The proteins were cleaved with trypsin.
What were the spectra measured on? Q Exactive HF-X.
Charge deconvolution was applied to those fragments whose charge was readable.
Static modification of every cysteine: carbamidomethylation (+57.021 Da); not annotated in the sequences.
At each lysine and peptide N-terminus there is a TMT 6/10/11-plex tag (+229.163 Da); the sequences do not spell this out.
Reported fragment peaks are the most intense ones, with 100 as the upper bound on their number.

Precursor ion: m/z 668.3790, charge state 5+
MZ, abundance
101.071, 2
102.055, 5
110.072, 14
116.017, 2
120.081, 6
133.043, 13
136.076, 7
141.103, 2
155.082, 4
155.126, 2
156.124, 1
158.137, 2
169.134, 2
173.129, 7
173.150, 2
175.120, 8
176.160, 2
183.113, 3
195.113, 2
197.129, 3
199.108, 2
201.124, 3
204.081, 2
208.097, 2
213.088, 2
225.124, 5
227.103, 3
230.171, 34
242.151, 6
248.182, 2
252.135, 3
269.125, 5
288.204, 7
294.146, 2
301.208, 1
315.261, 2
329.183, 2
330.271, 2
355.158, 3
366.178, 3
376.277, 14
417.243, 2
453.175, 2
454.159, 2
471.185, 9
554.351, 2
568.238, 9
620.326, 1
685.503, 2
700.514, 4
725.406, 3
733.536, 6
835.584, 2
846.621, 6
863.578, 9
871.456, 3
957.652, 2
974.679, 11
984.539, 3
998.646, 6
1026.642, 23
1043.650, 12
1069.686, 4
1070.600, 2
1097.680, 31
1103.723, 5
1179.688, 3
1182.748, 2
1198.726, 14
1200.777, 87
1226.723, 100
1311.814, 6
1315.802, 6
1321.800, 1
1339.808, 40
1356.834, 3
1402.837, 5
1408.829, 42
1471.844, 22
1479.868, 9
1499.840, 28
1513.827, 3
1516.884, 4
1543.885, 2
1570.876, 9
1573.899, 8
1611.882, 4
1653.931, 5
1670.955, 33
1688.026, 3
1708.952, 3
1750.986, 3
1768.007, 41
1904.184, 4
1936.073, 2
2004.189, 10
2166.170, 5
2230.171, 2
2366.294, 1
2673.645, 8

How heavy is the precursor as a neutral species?
Taking the proton mass 1.00728 off the m/z and then multiplying by 5 gives 3336.859 Da.

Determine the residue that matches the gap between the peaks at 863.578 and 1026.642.
The peaks are 163.064 apart, matching tyrosine (Y) with residue mass 163.063.

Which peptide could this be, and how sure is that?
IKYYAELCAPPGNSDPEQLKK
Conf.: confident, 99%
Other contenders: none

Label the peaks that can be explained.
376.277,y1+
733.536,y2+
846.621,y3+
974.679,y4+
1103.723,y5+
1200.777,y6+
1315.802,y7+
1402.837,y8+
1516.884,y9+
1573.899,y10+
1670.955,y11+
1768.007,y12+
700.514,b2+
863.578,b3+
1026.642,b4+
1097.680,b5+
1226.723,b6+
1339.808,b7+
1499.840,b8+
1570.876,b9+
957.652,y4-NH3+
1653.931,y11-NH3+
1750.986,y12-NH3+
1321.800,b7-H2O+
315.261,a1+
835.584,a3+
998.646,a4+
1069.686,a5+
1198.726,a6+
1311.814,a7+
1471.844,a8+
155.082,PG internal
195.113,PP internal
199.108,PE-CO internal
213.088,DP internal
227.103,PE internal
242.151,QL internal
252.135,PPG internal
269.125,PGN internal
366.178,PPGN internal
471.185,PGNSD internal
568.238,PPGNSD internal
101.071,immonium Q
102.055,immonium E
133.043,immonium C(cam)
136.076,immonium Y
230.171,whole tag

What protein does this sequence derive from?
Phosphopentomutase (PGM2, Q96G03), residues 566 to 586.

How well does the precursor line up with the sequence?
The computed m/z is 668.3785; the error is therefore +0.7 ppm.

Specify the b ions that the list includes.
b2, b3, b4, b5, b6, b7, b8 and b9.

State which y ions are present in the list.
y1, y2, y3, y4, y5, y6, y7, y8, y9, y10, y11 and y12.